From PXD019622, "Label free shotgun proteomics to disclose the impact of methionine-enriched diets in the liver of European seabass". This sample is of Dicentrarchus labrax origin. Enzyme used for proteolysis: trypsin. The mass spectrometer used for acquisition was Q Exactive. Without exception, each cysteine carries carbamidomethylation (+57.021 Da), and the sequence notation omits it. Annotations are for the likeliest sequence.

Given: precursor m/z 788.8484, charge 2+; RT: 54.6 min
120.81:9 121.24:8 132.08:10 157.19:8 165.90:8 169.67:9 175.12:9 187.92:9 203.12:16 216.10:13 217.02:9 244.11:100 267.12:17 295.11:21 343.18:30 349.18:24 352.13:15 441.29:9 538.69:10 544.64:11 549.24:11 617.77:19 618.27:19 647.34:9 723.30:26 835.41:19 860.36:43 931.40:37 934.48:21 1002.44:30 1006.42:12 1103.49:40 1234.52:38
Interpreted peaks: 244.11 -> b2; 860.36 -> y7; 1103.49 -> y10; 1234.52 -> y11; 931.40 -> y8; 343.18 -> b3; 1002.44 -> y9; 723.30 -> y6; 349.18 -> y3; 618.27 -> y11^2+ isotope; 617.77 -> y11^2+; 175.12 -> y1
Best candidate: GWVMTAAHCVDSSR - 90%
Mods: only the fixed ones; Molecular formula: C65H101N21O21S2; Calculated monoisotopic mass: 1575.6922 Da; Precursor mass error: -6.3 ppm; Intensity explained: 62%; Backbone bonds with an ion: 9 of 13; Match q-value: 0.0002; Measured neutral mass: 1575.682 Da; Residues whose order the peaks leave open: G1-W2, C9-D11